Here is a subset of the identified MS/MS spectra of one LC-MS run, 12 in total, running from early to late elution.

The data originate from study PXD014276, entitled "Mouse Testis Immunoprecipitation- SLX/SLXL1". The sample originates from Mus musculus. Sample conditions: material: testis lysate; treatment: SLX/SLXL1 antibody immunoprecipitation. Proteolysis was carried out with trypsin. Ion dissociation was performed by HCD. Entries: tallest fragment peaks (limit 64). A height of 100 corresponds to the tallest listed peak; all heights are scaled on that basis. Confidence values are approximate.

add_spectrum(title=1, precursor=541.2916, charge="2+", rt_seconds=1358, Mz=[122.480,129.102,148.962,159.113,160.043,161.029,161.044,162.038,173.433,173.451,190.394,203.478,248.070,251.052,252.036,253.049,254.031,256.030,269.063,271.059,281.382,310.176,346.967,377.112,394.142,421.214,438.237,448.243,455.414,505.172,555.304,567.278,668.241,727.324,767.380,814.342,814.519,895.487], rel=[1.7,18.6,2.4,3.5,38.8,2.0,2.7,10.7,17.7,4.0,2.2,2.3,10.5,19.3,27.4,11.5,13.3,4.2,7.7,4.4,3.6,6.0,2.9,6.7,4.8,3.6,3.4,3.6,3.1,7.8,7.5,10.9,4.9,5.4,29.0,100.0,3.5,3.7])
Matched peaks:
- 555.304: y5
- 767.380: y7
- 895.487: y8
- 448.243: y8++
- 567.278: b6-NH3
- 159.113: a2
Proposed peptides:
#1 SVKPDGHVSR, probability 90%
Elemental formula: C45H76N16O15
Calculated monoisotopic mass: 1080.5676 Da
Bond coverage: 3 of 9
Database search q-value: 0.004
Protein: E3 ubiquitin-protein ligase MYCBP2 (Mycbp2, Q7TPH6)

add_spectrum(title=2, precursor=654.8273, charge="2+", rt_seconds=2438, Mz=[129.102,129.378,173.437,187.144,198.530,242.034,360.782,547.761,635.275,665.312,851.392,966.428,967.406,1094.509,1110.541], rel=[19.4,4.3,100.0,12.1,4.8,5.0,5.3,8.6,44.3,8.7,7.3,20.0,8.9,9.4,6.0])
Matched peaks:
- 665.312: y6
- 851.392: y7
- 966.428: y8
- 1094.509: y9
- 547.761: y9++
- 129.102: y1-H2O
- 187.144: a2
Proposed peptides:
#1 TIKDWTSSNEK, probability 90%
Elemental formula: C56H89N15O21
Calculated monoisotopic mass: 1307.6357 Da
Bond coverage: 4 of 10
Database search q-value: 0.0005
Protein: Pericentrin (Pcnt, P48725)

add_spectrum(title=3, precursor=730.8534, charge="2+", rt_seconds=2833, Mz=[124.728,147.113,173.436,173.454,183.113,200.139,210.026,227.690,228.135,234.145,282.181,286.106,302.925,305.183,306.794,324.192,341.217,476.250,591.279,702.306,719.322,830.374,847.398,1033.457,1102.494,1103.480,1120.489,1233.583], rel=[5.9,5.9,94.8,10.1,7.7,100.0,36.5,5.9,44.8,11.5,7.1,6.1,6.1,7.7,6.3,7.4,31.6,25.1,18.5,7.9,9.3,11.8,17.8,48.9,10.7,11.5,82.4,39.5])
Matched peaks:
- 147.113: y1
- 234.145: y2
- 305.183: y3
- 476.250: y5
- 591.279: y6
- 719.322: y7
- 847.398: y8
- 1033.457: y10
- 1120.489: y11
- 1233.583: y12
- 228.135: b2
- 341.217: b3
- 702.306: y7-NH3
- 830.374: y8-NH3
- 1102.494: y11-H2O
- 1103.480: y11-NH3
- 324.192: b3-NH3
- 200.139: a2
Proposed peptides:
#1 NLLSGEQQDGNASK, probability 99%
Elemental formula: C58H97N19O25
Calculated monoisotopic mass: 1459.6903 Da
Bond coverage: 10 of 13
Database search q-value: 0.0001

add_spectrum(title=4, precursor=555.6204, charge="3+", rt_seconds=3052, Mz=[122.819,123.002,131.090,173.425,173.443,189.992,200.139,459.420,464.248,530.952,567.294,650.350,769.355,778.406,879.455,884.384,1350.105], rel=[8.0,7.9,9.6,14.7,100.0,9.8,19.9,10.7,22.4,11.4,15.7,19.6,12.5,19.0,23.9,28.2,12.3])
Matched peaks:
- 464.248: y4
- 650.350: y6
- 778.406: y8
- 879.455: y9
Proposed peptides:
#1 TSPTVATQTGASVTSTR, probability 90%
Elemental formula: C67H117N21O28
Calculated monoisotopic mass: 1663.8377 Da
Bond coverage: 4 of 16
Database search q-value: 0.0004
Protein: Protein FAM117B (Fam117b, Q3U3E2)

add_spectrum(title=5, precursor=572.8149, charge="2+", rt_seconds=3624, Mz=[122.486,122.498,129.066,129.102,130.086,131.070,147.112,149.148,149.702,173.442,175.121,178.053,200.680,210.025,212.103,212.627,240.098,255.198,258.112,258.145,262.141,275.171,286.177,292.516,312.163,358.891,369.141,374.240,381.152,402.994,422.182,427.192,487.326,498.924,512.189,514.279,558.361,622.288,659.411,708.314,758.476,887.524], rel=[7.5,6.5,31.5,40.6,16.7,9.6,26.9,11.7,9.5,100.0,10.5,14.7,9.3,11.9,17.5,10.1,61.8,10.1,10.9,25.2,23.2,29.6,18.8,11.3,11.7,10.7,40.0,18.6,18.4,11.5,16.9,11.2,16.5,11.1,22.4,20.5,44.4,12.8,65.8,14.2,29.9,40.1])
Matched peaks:
- 147.112: y1
- 275.171: y2
- 374.240: y3
- 487.326: y4
- 558.361: y5
- 659.411: y6
- 758.476: y7
- 887.524: y8
- 258.112: b2
- 129.102: y1-H2O
- 130.086: y1-NH3
- 258.145: y2-NH3
- 240.098: b2-H2O
- 369.141: b3-H2O
- 286.177: int(TAL)
Proposed peptides:
#1 EQEVTALVQK, probability 99%
Elemental formula: C49H85N13O18
Calculated monoisotopic mass: 1143.6136 Da
Bond coverage: 8 of 9
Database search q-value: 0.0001
Protein: Ankycorbin (Rai14, Q9EP71)

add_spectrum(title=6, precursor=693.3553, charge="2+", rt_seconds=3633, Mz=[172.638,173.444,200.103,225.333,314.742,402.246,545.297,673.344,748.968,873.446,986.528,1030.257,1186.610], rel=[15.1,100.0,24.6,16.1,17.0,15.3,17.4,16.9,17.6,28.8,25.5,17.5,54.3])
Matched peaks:
- 545.297: y4
- 873.446: y7
- 986.528: y8
- 1186.610: y10
- 200.103: b2
Proposed peptides:
#1 AQAELEAQELQR, probability 90%
Elemental formula: C57H96N18O22
Calculated monoisotopic mass: 1384.6947 Da
Bond coverage: 4 of 11
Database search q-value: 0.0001
Protein: Plectin (Plec, Q9QXS1)

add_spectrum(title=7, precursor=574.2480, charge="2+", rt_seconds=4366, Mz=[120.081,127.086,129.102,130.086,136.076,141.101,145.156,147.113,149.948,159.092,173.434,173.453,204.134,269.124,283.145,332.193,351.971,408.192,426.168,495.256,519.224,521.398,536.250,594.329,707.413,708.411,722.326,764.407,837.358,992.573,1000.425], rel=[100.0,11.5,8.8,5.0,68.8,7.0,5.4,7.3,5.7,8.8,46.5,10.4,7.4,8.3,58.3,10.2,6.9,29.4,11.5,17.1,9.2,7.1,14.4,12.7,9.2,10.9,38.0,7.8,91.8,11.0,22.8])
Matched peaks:
- 147.113: y1
- 408.192: y3
- 536.250: y4
- 722.326: y5
- 837.358: y6
- 1000.425: y7
- 426.168: b3
- 129.102: y1-H2O
- 130.086: y1-NH3
- 519.224: y4-NH3
- 283.145: a2
- 120.081: immonium F
- 136.076: immonium Y
- 159.092: immonium W
Proposed peptides:
#1 FYDWQC[Carbamidomethyl]TK, probability 99%
Elemental formula: C53H70N12O15S
Calculated monoisotopic mass: 1146.4804 Da
Bond coverage: 6 of 7
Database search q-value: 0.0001
Protein: Serine/threonine-protein kinase 31 (Stk31, Q99MW1)

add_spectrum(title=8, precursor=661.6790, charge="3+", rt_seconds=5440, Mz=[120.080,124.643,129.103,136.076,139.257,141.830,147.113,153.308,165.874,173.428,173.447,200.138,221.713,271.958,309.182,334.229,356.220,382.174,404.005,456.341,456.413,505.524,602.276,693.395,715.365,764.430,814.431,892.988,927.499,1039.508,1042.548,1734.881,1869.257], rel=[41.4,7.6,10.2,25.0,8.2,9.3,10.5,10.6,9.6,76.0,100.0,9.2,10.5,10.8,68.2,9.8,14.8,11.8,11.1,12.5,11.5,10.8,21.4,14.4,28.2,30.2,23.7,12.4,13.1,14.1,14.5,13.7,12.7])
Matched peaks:
- 147.113: y1
- 693.395: y6
- 764.430: y7
- 927.499: y8
- 602.276: b5
- 715.365: b6
- 814.431: b7
- 129.103: y1-H2O
- 200.138: y2-H2O
- 1039.508: b9-NH3
- 136.076: immonium Y
Proposed peptides:
#1 KEENTLVQNYAAQYIAK, probability 90%
Elemental formula: C88H139N23O29
Calculated monoisotopic mass: 1982.0109 Da
Bond coverage: 7 of 16
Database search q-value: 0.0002
Protein: B-TFIID TATA-box binding protein associated factor 1 (Btaf1, E9QAE3)

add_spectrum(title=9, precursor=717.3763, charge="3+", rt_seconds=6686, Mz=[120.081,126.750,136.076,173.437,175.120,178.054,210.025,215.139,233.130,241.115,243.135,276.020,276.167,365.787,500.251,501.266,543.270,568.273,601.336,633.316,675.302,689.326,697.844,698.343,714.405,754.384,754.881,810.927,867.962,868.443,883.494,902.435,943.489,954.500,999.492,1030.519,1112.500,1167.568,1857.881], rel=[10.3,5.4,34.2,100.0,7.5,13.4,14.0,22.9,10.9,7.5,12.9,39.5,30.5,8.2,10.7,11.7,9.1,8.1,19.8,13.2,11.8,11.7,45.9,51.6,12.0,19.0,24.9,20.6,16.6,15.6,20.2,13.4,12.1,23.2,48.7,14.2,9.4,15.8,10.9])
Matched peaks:
- 175.120: y1
- 276.167: y2
- 601.336: y5
- 714.405: y6
- 943.489: y9
- 1030.519: y10
- 1167.568: y11
- 810.927: y16++
- 954.500: y19++
- 243.135: b2
- 868.443: y8-H2O
- 215.139: a2
Proposed peptides:
#1 LEGTEGLGLLHSGGDIPLDTR, probability 90%
Elemental formula: C92H152N26O33
Calculated monoisotopic mass: 2149.1015 Da
Bond coverage: 9 of 20
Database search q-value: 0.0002
Protein: Coiled-coil domain-containing protein 73 (Ccdc73, Q8CDM4)

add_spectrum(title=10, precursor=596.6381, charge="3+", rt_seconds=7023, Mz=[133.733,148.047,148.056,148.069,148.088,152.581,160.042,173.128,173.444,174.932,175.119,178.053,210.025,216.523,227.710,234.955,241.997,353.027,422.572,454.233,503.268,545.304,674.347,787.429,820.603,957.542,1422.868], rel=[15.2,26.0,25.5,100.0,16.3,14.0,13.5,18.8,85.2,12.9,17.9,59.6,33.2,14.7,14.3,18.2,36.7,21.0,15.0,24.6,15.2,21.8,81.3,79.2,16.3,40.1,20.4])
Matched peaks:
- 175.119: y1
- 545.304: y4
- 674.347: y5
- 787.429: y6
- 957.542: y8
- 454.233: b4-H2O
Proposed peptides:
#1 EQLTQC[Carbamidomethyl]AGLLEQLER, probability 90%
Elemental formula: C74H126N22O27S
Calculated monoisotopic mass: 1786.8883 Da
Bond coverage: 5 of 14
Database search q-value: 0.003
Protein: CDK5 regulatory subunit-associated protein 2 (Cdk5rap2, Q8K389)

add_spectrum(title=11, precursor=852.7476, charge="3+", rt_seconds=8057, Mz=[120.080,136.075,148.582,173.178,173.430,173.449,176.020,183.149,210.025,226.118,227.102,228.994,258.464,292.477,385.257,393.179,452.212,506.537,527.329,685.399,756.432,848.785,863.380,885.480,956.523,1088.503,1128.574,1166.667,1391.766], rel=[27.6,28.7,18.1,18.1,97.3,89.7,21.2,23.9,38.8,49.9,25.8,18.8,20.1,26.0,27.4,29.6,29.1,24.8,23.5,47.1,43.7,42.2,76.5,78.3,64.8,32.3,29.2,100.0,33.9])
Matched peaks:
- 385.257: y3
- 527.329: y5
- 685.399: y7
- 756.432: y8
- 885.480: y9
- 956.523: y10
- 1166.667: y12
- 1391.766: y14
- 452.212: int(PEPQ)
Proposed peptides:
#1 [Acetyl]-MEPPSEPEPEPQPLAEASAAAPLR, probability 90%
Elemental formula: C111H174N28O39S
Calculated monoisotopic mass: 2555.2214 Da
Bond coverage: 8 of 23
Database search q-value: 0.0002
Protein: Unconventional prefoldin RPB5 interactor (Uri1, Q3TLD5)

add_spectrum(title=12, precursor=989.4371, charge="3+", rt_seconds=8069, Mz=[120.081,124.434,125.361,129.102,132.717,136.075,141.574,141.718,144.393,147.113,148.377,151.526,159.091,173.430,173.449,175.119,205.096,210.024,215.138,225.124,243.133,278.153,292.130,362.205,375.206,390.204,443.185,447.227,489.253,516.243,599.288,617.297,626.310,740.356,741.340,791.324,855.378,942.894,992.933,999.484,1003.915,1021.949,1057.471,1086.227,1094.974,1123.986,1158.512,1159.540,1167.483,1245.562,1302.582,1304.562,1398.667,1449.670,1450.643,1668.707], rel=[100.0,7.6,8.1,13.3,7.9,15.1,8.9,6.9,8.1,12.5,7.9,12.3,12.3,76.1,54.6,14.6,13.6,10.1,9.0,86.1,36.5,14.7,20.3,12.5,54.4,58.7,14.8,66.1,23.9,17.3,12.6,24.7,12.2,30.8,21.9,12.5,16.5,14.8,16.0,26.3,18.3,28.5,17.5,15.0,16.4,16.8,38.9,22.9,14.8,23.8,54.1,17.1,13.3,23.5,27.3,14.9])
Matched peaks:
- 147.113: y1
- 278.153: y2
- 375.206: y3
- 489.253: y4
- 626.310: y5
- 740.356: y6
- 855.378: y7
- 1057.471: y9
- 1158.512: y10
- 1245.562: y11
- 1302.582: y12
- 1449.670: y13
- 243.133: b2
- 390.204: b3
- 447.227: b4
- 129.102: y1-H2O
- 225.124: b2-H2O
- 516.243: b5-H2O
- 617.297: b6-H2O
- 215.138: a2
- 362.205: a3
- 205.096: int(FG)
- 292.130: int(FGS)
- 120.081: immonium F
Proposed peptides:
#1 [Acetyl]-SLFGSTSGFGTGGTSMFGSTTTDNHNPMK, probability 99%
Elemental formula: C125H188N34O46S2
Calculated monoisotopic mass: 2965.2858 Da
Bond coverage: 15 of 28
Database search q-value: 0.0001